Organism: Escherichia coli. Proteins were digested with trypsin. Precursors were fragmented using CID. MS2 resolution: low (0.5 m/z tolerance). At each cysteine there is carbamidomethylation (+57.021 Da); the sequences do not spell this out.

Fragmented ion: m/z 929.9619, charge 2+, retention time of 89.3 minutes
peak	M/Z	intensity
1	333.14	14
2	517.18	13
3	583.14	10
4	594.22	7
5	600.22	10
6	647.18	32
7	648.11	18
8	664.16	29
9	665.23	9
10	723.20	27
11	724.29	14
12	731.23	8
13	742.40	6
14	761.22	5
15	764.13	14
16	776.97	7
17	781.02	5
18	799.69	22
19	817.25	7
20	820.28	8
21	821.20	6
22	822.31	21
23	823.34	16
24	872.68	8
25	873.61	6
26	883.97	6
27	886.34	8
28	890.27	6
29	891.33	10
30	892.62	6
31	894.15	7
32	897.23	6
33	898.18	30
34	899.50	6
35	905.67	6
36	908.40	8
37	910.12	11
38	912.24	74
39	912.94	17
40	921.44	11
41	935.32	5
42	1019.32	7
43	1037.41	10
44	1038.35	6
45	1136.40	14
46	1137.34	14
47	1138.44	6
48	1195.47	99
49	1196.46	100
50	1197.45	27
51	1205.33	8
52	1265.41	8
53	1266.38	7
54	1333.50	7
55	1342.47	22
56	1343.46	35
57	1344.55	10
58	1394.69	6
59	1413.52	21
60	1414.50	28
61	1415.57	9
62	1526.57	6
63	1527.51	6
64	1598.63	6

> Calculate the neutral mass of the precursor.
1857.909 Da, the result of (m/z minus 1.00728) times 2.

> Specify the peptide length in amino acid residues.
16 residues long.

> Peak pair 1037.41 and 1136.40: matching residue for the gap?
gap=98.99; residue=valine (V); residue mass=99.07

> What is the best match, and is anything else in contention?
NFALAM[+15.9949]PYLVEQGFSR
How sure: 99%

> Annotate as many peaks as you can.
594.22 [y5], 723.20 [y6], 822.31 [y7], 935.32 [y8], 1195.47 [y10], 1342.47 [y11], 1413.52 [y12], 1526.57 [y13], 333.14 [b3], 517.18 [b5], 664.16 [b6], 761.22 [b7], 1037.41 [b9], 1136.40 [b10], 1265.41 [b11], 647.18 [b6-NH3], 1019.32 [b9-H2O], 665.23 [b6 13C], 724.29 [y6 13C], 1038.35 [b9 13C], 1266.38 [b11 13C], 1527.51 [y13 13C]